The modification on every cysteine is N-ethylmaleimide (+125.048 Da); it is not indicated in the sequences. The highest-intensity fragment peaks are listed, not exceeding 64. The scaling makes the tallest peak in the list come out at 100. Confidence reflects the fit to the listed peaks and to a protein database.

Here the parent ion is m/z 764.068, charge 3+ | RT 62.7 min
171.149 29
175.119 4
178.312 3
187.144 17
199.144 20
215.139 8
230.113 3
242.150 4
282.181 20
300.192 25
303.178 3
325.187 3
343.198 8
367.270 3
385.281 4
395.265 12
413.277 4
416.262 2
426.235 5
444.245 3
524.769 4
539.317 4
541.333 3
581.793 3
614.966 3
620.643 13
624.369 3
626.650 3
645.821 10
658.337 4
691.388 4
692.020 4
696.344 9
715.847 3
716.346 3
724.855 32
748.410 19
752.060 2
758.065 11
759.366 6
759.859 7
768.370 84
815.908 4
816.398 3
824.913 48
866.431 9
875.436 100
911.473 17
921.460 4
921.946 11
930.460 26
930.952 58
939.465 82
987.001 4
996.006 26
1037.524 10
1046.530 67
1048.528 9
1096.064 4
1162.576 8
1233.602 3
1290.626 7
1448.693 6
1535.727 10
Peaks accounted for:
* 175.12 = y1
* 303.18 = y2
* 416.26 = y3
* 691.39 = y6
* 748.41 = y7
* 911.47 = y8
* 1048.53 = y9
* 524.77 = y9^2+
* 1162.58 = y10
* 581.79 = y10^2+
* 1233.60 = y11
* 1290.63 = y12
* 645.82 = y12^2+
* 696.34 = y13^2+
* 1448.69 = y14
* 724.86 = y14^2+
* 1535.73 = y15
* 768.37 = y15^2+
* 824.91 = y16^2+
* 875.44 = y17^2+
* 939.47 = y18^2+
* 996.01 = y19^2+
* 1046.53 = y20^2+
* 1096.06 = y21^2+
* 199.14 = b2
* 300.19 = b3
* 413.28 = b4
* 541.33 = b5
* 715.85 = y14-H2O^2+
* 716.35 = y14-NH3^2+
* 759.37 = y15-H2O^2+
* 759.86 = y15-NH3^2+
* 815.91 = y16-H2O^2+
* 816.40 = y16-NH3^2+
* 866.43 = y17-H2O^2+
* 930.46 = y18-H2O^2+
* 930.95 = y18-NH3^2+
* 987.00 = y19-H2O^2+
* 1037.52 = y20-H2O^2+
* 282.18 = b3-H2O
* 395.27 = b4-H2O
* 624.37 = b6-H2O
* 171.15 = a2
* 385.28 = a4
* 758.07 = p-H2O^3+
* 187.14 = internal TI-CO
* 215.14 = internal TI
* 230.11 = internal QT
* 242.15 = internal IQ
* 325.19 = internal TIQ-H2O
* 343.20 = internal TIQ
* 444.25 = internal TIQT
Best hit: VVTIQTISGTGANHYGGAFLQR (0.99)
Modifications: none | Monoisotopic mass: 2289.1866 Da | Intensity explained: 94% | Measured neutral mass: 2289.182 Da

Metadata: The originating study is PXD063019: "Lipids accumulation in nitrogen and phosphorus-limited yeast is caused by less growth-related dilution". The study's record names Yarrowia lipolytica and Rhodotorula toruloides. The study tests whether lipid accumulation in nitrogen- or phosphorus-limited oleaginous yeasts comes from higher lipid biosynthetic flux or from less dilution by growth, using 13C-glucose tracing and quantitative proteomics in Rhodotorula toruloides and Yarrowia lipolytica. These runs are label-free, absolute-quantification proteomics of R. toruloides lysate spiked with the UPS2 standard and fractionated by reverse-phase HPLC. Experimental condition: strain: IFO0880; material: cells; method: label-free data-dependent acquisition, Orbitrap Fusion Lumos. The proteins were cleaved with trypsin. The data were collected using HCD fragmentation.